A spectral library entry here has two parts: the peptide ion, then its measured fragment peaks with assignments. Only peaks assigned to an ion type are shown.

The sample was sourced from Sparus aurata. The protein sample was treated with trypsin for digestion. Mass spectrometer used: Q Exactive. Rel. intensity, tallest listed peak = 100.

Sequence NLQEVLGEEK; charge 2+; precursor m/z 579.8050
84.044	15 <immonium E-H2O>
84.081	16 <immonium K-NH3>
86.096	100 <immonium L/I>
87.055	7 <a1+>
101.071	25 <immonium Q>
102.055	6 <immonium E>
129.101	20 <y1-H2O+>
130.086	12 <y1-NH3+>
147.112	21 <y1+>
185.164	54 <int VL-CO>
200.138	85 <a2+>
213.158	21 <int VL>
228.133	21 <b2+>
258.107	7 <int QE>
258.143	9 <y2-H2O+>
276.153	13 <y2+>
356.190	10 <b3+>
457.232	12 <y8-H2O++>
462.216	25 <y4+>
575.300	25 <y5+>
674.366	15 <y6+>
803.409	24 <y7+>
914.440	16 <y8-NH3+>
931.466	21 <y8+>
Match confidence: 99%

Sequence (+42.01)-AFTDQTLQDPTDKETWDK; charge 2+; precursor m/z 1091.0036
159.091	10 <immonium W>
230.112	10 <int QT>
261.122	28 <b2+>
262.138	15 <y2+>
327.128	11 <int TDQ-H2O>
345.138	21 <int TDQ>
362.169	31 <b3+>
364.148	15 <int FTD>
448.217	27 <y3+>
459.185	20 <b4-H2O+>
477.197	15 <b4+>
549.264	27 <y4+>
678.306	16 <y5+>
688.288	48 <b6-H2O+>
706.297	32 <b6+>
801.373	18 <b7-H2O+>
806.399	23 <y6+>
844.390	10 <y14-NH3++>
858.393	13 <b15-H2O++>
921.430	11 <y7+>
1119.525	100 <y9+>
1234.550	34 <y10+>
1345.588	29 <y11-NH3+>
1362.608	19 <y11+>
1475.688	22 <y12+>
Match confidence: 99%

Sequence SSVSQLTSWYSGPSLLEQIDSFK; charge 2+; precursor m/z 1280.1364
187.107	19 <int SV>
216.097	25 <int SQ>
256.128	36 <b3-H2O+>
274.138	16 <b3+>
329.180	25 <int SQL>
471.218	17 <b5-H2O+>
584.305	17 <b6-H2O+>
602.312	18 <b6+>
720.353	21 <y6-NH3+>
737.377	32 <y6+>
866.421	36 <y7+>
979.502	32 <y8+>
1276.671	27 <y11+>
1277.669	28 <y11+ isotope>
1333.695	82 <y12+>
1420.722	100 <y13+>
1583.784	87 <y14+>
1769.852	31 <y15+>
1856.898	42 <y16+>
1957.929	34 <y17+>
Match confidence: 99%

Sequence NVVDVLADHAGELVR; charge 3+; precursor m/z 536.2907
175.118	61 <y1+>
186.122	100 <a2+>
214.117	30 <b2+>
644.367	27 <y6+>
647.836	21 <y12++>
697.368	21 <y13++>
781.426	26 <y7+>
896.452	23 <y8+>
967.491	27 <y9+>
Match confidence: 99%